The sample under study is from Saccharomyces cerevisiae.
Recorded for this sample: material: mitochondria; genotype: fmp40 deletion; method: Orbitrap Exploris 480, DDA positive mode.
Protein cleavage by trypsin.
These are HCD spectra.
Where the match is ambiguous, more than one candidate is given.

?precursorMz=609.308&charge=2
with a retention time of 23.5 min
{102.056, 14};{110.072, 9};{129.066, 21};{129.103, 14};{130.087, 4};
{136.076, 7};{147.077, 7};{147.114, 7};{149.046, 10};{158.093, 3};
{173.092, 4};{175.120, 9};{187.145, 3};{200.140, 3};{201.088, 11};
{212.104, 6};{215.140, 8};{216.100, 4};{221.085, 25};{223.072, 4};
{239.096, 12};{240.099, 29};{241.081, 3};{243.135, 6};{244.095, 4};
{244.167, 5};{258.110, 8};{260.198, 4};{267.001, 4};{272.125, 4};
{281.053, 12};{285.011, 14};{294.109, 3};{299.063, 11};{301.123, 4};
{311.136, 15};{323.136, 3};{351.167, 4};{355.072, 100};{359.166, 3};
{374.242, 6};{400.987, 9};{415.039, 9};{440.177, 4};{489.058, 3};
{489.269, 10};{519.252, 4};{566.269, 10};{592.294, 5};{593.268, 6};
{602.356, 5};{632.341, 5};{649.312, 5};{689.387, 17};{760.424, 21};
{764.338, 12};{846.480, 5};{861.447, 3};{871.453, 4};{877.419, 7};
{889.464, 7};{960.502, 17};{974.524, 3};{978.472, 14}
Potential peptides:
#1 EQAEASIDNLK (confidence 99%)
Modified residues: none
Chemical formula: C50H84N14O21
Theoretical neutral mass: 1216.5935 Da
Cleavages seen: 9 of 10
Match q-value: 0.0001
Organism: Saccharomyces cerevisiae
Precursor neutral mass: 1216.601 Da
Order taken from the database: E1-Q2
Labelled peaks: y1 = 147.11, y2 = 260.20, y3 = 374.24, y4 = 489.27, y5 = 602.36, y6 = 689.39, y7 = 760.42, y8 = 889.46, y9 = 960.50, b2 = 258.11, y1-H2O = 129.10, y1-NH3 = 130.09, y8-H2O = 871.45, b2-H2O = 240.10, b2-NH3 = 241.08, b3-H2O = 311.14, b4-H2O = 440.18, a1 = 102.06, int(AEA) = 272.13